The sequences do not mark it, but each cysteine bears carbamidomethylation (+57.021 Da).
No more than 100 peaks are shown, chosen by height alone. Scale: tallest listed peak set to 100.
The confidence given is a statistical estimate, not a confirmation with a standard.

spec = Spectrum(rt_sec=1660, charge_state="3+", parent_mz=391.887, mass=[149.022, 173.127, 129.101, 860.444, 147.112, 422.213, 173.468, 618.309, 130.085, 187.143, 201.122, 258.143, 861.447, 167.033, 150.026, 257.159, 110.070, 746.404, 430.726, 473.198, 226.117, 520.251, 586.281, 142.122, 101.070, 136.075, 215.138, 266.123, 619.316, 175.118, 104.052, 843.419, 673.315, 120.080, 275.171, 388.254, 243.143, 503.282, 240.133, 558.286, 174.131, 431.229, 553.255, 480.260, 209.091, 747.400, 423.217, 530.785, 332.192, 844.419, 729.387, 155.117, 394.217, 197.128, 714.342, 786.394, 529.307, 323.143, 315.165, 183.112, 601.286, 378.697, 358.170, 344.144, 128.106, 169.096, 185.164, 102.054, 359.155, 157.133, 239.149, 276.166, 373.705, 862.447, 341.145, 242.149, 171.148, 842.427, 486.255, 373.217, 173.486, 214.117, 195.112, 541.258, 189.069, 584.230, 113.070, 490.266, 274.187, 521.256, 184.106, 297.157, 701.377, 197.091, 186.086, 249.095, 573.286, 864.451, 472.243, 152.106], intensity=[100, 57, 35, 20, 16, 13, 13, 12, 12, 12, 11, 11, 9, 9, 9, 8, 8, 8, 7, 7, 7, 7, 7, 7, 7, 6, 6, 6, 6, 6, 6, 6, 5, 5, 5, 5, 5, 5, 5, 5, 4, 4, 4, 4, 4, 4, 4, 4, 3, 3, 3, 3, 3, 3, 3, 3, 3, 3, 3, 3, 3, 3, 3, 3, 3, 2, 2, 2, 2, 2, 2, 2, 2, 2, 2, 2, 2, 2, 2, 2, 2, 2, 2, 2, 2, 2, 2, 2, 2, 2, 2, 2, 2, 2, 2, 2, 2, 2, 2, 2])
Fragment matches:
y1 147.11
y2 275.17
y3 388.25
y4 503.28
y5 618.31
y6 746.40
y6^2 373.71
y7 860.44
y7^2 430.73
y8^2 480.26
y9^2 530.79
b2 215.14
b7 786.39
y1-H2O 129.10
y1-NH3 130.09
y2-H2O 257.16
y2-NH3 258.14
y4-NH3 486.26
y4-H2O^2 243.14
y5-NH3 601.29
y7-H2O 842.43
y7-NH3 843.42
y7-NH3^2 422.21
b2-H2O 197.13
a2 187.14
internal TVN-H2O 297.16
internal TVN 315.17
internal DDI 344.14
internal NKD 358.17
internal KDD 359.16
internal NKDD 473.20
imm Q 101.07
y7^2 iso1 431.23
y5 iso1 619.32
y7-NH3 iso1 844.42
y7 iso1 861.45
y7 iso2 862.45
Best match: ITVNKDDIQK
Estimated probability: 99%
Other possibilities: -
Modified residues: none
Chemical formula: C50H88N14O18
Monoisotopic mass: 1172.6401 Da
Explained intensity: 41%
Precursor neutral mass: 1172.639 Da

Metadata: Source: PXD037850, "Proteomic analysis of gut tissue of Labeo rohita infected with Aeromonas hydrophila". Taxon: Labeo rohita. SDS lysis, FASP trypsin digestion, C18 tip cleanup; 1 ug peptides on Easy-nLC 1200 with Orbitrap Fusion, 120 min gradient, DDA, label-free quantification. Digestion: trypsin. Setup: Orbitrap Fusion, HCD.